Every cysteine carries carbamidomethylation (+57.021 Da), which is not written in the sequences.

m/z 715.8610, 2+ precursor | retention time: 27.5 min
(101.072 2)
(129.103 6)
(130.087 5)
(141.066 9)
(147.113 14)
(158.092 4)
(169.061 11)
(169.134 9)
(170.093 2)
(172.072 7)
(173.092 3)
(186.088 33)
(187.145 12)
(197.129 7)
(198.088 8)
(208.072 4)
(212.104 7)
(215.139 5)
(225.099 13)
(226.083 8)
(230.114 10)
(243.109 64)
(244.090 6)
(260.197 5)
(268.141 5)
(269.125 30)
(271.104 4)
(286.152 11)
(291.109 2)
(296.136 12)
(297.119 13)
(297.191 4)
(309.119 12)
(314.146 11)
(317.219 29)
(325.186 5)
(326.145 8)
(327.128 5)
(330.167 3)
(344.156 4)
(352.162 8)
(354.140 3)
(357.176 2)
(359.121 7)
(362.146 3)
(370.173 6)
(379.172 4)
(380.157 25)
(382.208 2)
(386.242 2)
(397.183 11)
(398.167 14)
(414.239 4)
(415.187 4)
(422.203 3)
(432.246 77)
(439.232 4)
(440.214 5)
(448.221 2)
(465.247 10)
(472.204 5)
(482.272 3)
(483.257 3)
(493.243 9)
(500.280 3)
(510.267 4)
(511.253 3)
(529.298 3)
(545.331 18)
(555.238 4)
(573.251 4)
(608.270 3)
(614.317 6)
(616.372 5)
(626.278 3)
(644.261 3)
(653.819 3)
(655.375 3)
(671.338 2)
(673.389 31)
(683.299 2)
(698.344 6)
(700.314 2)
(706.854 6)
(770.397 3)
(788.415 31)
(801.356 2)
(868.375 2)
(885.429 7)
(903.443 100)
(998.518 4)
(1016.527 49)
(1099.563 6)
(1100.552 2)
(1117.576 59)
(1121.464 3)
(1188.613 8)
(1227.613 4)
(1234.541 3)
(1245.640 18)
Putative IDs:
1. ANGATIDDGAIN(deam)GIK (confidence 0.98)
Mods: deamidation on N12
Monoisotopic mass: 1429.7049 Da
Mass error: +1.8 ppm
Share of listed intensity explained: 75%
Backbone bonds with an ion: 13 of 14
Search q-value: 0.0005
From protein: PTS mannose transporter subunit IID (manZ, A0A6L9JXA6)
Position in protein: 101-115
Order not shown by the fragments: A1-N2
Fragment annotation: 129.103 is y1-H2O, 130.087 is y1-NH3, 147.113 is y1, 158.092 is a2, 169.061 is b2-NH3, 172.072 is int(NG), 173.092 is int(AT), 186.088 is b2, 187.145 is int(TI-CO), 197.129 is int(TI-H2O), 212.104 is int(GAT-H2O), 215.139 is int(TI), 225.099 is b3-H2O, 226.083 is b3-NH3, 230.114 is int(GAT), 243.109 is b3, 244.090 is int(DGA), 260.197 is y2, 286.152 is a4, 296.136 is b4-H2O, 297.119 is b4-NH3, 314.146 is b4, 317.219 is y3, 330.167 is int(TID), 344.156 is int(NGAT), 357.176 is int(DGAI), 359.121 is int(DDGA), 397.183 is b5-H2O, 398.167 is b5-NH3, 414.239 is y4-H2O, 432.246 is y4, 510.267 is b6-H2O, 511.253 is b6-NH3, 545.331 is y5, 614.317 is y13-H2O(2+), 616.372 is y6, 626.278 is b7-NH3, 671.338 is y14-H2O(2+), 673.389 is y7, 706.854 is parent-H2O(2+), 788.415 is y8, 868.375 is b10-H2O, 885.429 is y9-H2O, 903.443 is y9, 998.518 is y10-H2O, 1016.527 is y10, 1099.563 is y11-H2O, 1100.552 is y11-NH3, 1117.576 is y11, 1188.613 is y12, 1227.613 is y13-H2O, 1245.640 is y13

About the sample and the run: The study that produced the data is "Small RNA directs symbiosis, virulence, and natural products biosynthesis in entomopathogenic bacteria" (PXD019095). Sample source (organism): Photorhabdus laumondii. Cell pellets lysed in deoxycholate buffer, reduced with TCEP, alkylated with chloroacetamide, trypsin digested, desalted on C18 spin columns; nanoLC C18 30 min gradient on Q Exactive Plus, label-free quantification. Digestion enzyme: trypsin.